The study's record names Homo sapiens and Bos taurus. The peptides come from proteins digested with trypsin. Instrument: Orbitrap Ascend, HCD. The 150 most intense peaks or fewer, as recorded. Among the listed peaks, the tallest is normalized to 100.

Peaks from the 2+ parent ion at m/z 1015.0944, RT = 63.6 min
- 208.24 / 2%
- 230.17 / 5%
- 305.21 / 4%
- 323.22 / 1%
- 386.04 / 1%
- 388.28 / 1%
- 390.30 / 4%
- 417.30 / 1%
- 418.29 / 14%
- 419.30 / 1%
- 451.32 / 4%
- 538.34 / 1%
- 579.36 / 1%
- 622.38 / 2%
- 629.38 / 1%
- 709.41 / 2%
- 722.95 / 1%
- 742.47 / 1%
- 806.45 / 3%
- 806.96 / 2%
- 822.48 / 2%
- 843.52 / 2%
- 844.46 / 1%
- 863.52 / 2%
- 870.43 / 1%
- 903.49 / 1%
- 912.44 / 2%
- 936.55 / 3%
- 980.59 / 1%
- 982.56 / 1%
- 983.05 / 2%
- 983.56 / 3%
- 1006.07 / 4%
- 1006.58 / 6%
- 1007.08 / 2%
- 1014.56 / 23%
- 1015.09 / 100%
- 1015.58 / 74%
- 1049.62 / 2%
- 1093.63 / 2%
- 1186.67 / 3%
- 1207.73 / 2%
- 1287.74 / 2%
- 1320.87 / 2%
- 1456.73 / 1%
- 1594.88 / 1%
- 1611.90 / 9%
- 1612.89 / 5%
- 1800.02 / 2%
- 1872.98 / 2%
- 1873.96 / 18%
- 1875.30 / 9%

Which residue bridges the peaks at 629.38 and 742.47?
The spacing comes out at 113.09. That corresponds to leucine or isoleucine (L/I), residue mass 113.08.

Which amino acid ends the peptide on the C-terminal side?
Lysine, symbol K.

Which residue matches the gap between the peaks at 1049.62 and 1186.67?
The gap comes to 137.05. The residue that fits is histidine (H), residue mass 137.06.

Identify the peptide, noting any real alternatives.
[TMTpro]-LPNLTHLNLSGNK[TMTpro]
Posterior probability: 99%

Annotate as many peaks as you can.
intact tag at 305.21, a1 at 390.30, b1 at 418.29, b1 isotope at 419.30, y1 at 451.32, b7-H2O^2 at 538.34, y3 at 622.38, b3 at 629.38, y4 at 709.41, b4 at 742.47, y12^2 at 806.45, y5 at 822.48, b5 at 843.52, y6 at 936.55, b6 at 980.59, precursor-NH3^2 at 1006.58, precursor-NH3^2 isotope at 1007.08, y7 at 1049.62, y8 at 1186.67, b8 at 1207.73, y9 at 1287.74, y12-NH3 at 1594.88, y12 at 1611.90, y12 isotope at 1612.89

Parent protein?
Acidic leucine-rich nuclear phosphoprotein 32 family member B (ANP32B, Q92688, Homo sapiens), residues 87 to 99; number of other genes with the same peptide: 1.

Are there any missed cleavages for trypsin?
No missed sites.

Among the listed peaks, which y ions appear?
y1, y3, y4, y5, y6, y7, y8, y9 and y12.

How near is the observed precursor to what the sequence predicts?
From the calculated m/z, 1015.1061, an error of -11.6 ppm follows.